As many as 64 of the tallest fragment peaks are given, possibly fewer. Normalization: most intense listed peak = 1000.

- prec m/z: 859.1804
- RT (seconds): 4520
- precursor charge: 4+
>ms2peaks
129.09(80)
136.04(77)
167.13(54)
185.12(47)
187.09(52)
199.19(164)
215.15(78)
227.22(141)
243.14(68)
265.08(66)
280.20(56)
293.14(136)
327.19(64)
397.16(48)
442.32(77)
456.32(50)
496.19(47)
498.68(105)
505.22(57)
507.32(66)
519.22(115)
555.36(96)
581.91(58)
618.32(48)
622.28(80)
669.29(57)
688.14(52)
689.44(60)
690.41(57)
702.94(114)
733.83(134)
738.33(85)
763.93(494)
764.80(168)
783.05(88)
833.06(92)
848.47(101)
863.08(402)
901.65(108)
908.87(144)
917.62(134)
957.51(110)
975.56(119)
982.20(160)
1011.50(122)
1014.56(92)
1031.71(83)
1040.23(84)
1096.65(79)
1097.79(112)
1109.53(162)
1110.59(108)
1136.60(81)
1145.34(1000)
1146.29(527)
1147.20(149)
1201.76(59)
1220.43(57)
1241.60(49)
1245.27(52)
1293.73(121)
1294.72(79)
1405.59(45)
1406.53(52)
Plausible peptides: {"IIYEVDDPSLPNDEGITALHNAVCAGHTEIVK": "99%"}
Modifications: none
Molecular formula: C150H237N39O51S
Theoretical neutral mass: 3432.6871 Da
Precursor mass error: +1.6 ppm
Precursor neutral mass: 3432.692 Da
Residues whose order the peaks leave open: Y3-E4, P11-D13, G15-H20, N21-V23, C24-K32
Explained peaks: y1-H2O (129.09), Imm-Y (136.04), a2 (199.19), b2 (227.22), b4 (519.22), y16^3 or y11-H2O^2 (555.36), b5 (618.32), y22^3 (763.93), b7 (848.47), y25^3 (863.08), y18^2 (917.62), y9 (957.51), y19^2 (982.20), b9-H2O (1014.56), y11-H2O (1109.53), y11-H2O isotope (1110.59), y22^2 (1145.34), y23^2 (1201.76), y12 (1241.60), y24^2 (1245.27), y25^2 (1293.73)

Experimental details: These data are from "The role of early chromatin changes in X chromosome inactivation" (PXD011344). The sample under study is from Mus musculus. The sample: strain: TX1072 female embryonic stem cell line or derived clone; material: embryonic stem cell nuclear extract; extract: anti-FLAG immunoprecipitation, on-bead digest. enzyme=trypsin. Spectra from Orbitrap Fusion, fragmentation method HCD. The fragment scans are low resolution (about ±0.5 m/z).